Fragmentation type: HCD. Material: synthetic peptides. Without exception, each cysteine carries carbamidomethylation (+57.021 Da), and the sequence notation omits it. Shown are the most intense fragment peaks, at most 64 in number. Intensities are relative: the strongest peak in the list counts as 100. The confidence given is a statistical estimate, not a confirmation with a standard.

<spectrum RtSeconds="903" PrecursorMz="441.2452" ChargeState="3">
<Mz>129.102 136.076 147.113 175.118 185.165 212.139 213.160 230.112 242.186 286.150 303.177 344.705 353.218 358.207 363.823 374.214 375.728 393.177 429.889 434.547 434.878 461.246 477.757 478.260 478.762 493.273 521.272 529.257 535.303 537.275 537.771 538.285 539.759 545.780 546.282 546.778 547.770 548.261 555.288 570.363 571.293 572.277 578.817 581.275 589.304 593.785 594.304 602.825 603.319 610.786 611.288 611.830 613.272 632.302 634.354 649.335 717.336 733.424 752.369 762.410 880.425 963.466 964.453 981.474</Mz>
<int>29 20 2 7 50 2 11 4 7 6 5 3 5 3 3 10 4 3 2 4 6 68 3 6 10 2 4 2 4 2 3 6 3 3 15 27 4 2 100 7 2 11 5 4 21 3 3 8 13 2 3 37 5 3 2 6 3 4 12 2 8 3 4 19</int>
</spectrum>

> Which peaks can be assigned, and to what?
175.118 = y1, 303.177 = y2, 374.214 = y3, 461.246 = y4, 589.304 = y5, 752.369 = y6, 880.425 = y7, 981.474 = y8, 555.288 = y9^2, 611.830 = y10^2, 213.160 = b2, 570.363 = b5, 733.424 = b6, 286.150 = y2-NH3, 571.293 = y5-H2O, 572.277 = y5-NH3, 963.466 = y8-H2O, 964.453 = y8-NH3, 546.282 = y9-H2O^2, 546.778 = y9-NH3^2, 602.825 = y10-H2O^2, 603.319 = y10-NH3^2, 358.207 = b6-H2O^2, 185.165 = a2, 230.112 = int TQ, 242.186 = int IK, 393.177 = int TQY, 521.272 = int KTQY, 136.076 = Y immonium

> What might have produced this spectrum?
VIKTQYQSAQR (confidence 99%)

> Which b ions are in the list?
b2, b5 and b6.

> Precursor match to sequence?
The theoretical m/z is 441.2456, which gives an error of -0.9 ppm.